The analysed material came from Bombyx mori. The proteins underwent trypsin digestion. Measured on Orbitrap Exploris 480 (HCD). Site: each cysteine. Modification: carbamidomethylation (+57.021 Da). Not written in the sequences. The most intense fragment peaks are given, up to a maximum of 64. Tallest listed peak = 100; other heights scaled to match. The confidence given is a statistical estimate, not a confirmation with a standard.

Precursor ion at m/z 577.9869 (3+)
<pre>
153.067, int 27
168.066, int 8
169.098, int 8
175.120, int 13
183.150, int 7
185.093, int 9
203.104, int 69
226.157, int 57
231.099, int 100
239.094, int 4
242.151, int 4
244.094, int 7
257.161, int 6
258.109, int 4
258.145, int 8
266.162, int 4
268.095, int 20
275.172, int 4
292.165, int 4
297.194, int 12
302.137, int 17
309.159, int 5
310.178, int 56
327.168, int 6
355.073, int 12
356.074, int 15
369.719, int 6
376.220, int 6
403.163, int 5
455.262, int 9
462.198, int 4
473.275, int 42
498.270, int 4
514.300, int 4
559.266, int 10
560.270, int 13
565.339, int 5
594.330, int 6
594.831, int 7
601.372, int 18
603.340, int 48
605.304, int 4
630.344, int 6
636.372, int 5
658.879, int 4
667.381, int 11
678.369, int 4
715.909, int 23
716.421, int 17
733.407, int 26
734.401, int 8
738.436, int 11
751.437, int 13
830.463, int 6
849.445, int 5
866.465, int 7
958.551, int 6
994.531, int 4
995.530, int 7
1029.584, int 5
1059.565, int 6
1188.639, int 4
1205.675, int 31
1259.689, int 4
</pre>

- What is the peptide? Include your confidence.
  * TEAPKPIEQHKPTQK (confidence 99%)

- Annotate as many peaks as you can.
  internal-AP 169.10
a2 203.10
internal-PK 226.16
b2 231.10
y2-18 257.16
internal-EQ 258.11
y2-17 258.15
internal-HK 266.16
y2 275.17
internal-APK 297.19
b3 302.14
internal-PTQ-18 309.16
internal-PTQ 327.17
y6(2+) 369.72
y3 376.22
y4-18 455.26
y4 473.28
y8(2+) 498.27
internal-PKPIE 565.34
y10-18(2+) 594.33
y10-17(2+) 594.83
y5 601.37
y10(2+) 603.34
internal-PIEQH 605.30
b11(2+) 630.34
y11-17(2+) 658.88
y11(2+) 667.38
y12(2+) 715.91
internal-PIEQHK 733.41
y6 738.44
y13(2+) 751.44
b8-17 849.45
b8 866.47
b9 994.53
y8 995.53
y10-17 1188.64
y10 1205.68
b11 1259.69

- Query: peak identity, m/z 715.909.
  The annotation at m/z 715.909 is y12(2+), which stands for the last 12 residues (PKPIEQHKPTQK), charge 2+.

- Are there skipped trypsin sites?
  Zero missed sites.

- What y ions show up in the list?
  y2, y3, y4, y5, y6, y8, y10, y11, y12 and y13.

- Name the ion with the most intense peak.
  At m/z 231.099 the ion is b2, which denotes the first 2 residues (TE), charge 1+.